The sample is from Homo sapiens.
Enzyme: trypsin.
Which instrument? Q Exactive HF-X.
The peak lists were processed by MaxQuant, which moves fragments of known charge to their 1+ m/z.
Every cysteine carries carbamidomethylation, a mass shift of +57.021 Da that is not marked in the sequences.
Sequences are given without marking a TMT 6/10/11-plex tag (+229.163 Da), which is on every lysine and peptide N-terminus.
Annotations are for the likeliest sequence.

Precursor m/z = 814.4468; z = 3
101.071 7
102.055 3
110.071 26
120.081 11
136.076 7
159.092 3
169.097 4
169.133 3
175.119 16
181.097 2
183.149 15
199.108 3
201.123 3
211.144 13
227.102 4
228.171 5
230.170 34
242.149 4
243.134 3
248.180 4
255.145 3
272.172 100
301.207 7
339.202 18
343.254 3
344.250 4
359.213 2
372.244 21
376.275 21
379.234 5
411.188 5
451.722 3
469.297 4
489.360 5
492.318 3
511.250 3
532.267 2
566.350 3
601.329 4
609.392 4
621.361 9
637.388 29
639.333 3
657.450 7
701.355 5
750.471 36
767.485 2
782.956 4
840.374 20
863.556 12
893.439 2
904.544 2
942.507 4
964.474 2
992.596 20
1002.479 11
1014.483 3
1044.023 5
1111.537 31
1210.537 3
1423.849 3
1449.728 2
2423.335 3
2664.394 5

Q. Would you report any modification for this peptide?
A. No, none.

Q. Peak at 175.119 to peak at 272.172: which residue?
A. A residue mass of 97.053, that of proline (P), matches the observed gap of 97.053.

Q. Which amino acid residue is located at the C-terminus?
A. It is arginine (R).

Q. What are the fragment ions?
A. 175.119 (y1); 272.172 (y2); 701.355 (y6); 1014.483 (y9); 1111.537 (y10); 1449.728 (y13); 301.207 (b1); 372.244 (b2); 469.297 (b3); 566.350 (b4); 637.388 (b5); 750.471 (b6); 863.556 (b7); 992.596 (b8); 255.145 (y2-NH3); 344.250 (a2); 609.392 (a5); 169.097 (int AP); 181.097 (int PT-H2O); 183.149 (int PL-CO); 199.108 (int PT); 211.144 (int PL); 227.102 (int EP); 242.149 (int LQ); 243.134 (int LE); 339.202 (int PLQ); 379.234 (int PPAL); 411.188 (int PPTD); 492.318 (int PPALL); 621.361 (int PPALLE); 101.071 (immonium Q); 102.055 (immonium E); 230.170 (intact tag)

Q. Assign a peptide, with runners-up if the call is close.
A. AAPPALLEPLQPPTDVSQDPR 99%

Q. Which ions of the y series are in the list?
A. y1, y2, y6, y9, y10 and y13.

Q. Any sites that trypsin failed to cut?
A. None.